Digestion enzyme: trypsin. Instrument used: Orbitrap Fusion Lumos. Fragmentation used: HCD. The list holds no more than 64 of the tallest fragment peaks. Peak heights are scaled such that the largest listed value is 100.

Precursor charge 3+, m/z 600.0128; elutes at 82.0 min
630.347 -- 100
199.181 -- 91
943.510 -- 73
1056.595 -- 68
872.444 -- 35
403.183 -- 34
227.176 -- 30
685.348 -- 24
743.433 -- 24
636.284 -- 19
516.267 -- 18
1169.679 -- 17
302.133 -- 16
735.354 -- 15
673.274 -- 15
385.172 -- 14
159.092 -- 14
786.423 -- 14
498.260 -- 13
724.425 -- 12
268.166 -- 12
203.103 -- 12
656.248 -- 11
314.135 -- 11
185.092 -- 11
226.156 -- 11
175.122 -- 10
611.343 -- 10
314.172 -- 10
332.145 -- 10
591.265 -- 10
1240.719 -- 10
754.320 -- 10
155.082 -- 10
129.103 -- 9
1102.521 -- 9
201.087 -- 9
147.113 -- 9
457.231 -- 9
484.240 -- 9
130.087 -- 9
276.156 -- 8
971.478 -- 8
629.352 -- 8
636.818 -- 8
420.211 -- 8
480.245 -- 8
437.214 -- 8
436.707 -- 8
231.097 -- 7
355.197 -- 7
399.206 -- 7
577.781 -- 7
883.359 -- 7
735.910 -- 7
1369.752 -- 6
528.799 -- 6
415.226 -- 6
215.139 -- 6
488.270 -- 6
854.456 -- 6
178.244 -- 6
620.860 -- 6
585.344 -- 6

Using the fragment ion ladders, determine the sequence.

The uncharged mass of the precursor at m/z 600.0128 (3+) is 1797.017 Da.

Series: y; read from: C-terminus; start: water plus a proton (19.018):
y1 147.113: +128.095 = K
y2 276.156: +129.043 = E
y ion 630.347: +354.191 = an unassigned stretch
y ion 743.433: +113.086 = L/I
y ion 943.510: +200.077 = a gap that fits A + E (order open)
y ion 1056.595: +113.085 = L/I
y ion 1169.679: +113.084 = L/I
y ion 1240.719: +71.040 = A
y ion 1369.752: +129.033 = E
The whole peptide (MH+) lies 428.27 above the last y ion, matching an unassigned stretch

b series (read from the N-terminus; start 1.007, a proton):
b2 227.176: +226.169 = a mass that would fit L/I + L/I
b ion 629.352: +402.176 = an unassigned stretch

Joining the ladders at b 227.176 and y 1369.752: 202.10 = a mass that would fit T + T

Sequence with mass gaps: [226.169 Da][202.10 Da]EALL[200.077 Da]L[354.191 Da]EK. Read L as L or I.

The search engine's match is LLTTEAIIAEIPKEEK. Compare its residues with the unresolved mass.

The gap of 226.169 is LL, calculated 226.168.
The gap of 202.10 is TT, calculated 202.095.
The gap of 200.077 is AE, calculated 200.080.
The gap of 354.191 is PKE, calculated 354.190.
Total: 1797.014 Da calculated, 1797.017 Da from the precursor.

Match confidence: 99%
Peak assignments:
147.113: y1
276.156: y2
203.103: y3++
630.347: y5
743.433: y6
943.510: y8
1056.595: y9
528.799: y9++
1169.679: y10
585.344: y10++
1240.719: y11
620.860: y11++
1369.752: y12
735.910: y13++
227.176: b2
629.352: b6
129.103: y1-H2O
130.087: y1-NH3
516.267: y4-NH3
854.456: y7-H2O
611.343: b6-H2O
724.425: b7-H2O
199.181: a2
201.087: internal-EA
215.139: internal-LT
226.156: internal-PK
231.097: internal-TE
302.133: internal-TEA
314.135: internal-TTE-H2O
314.172: internal-EAI
332.145: internal-TTE
355.197: internal-PKE
403.183: internal-TTEA
484.240: internal-PKEE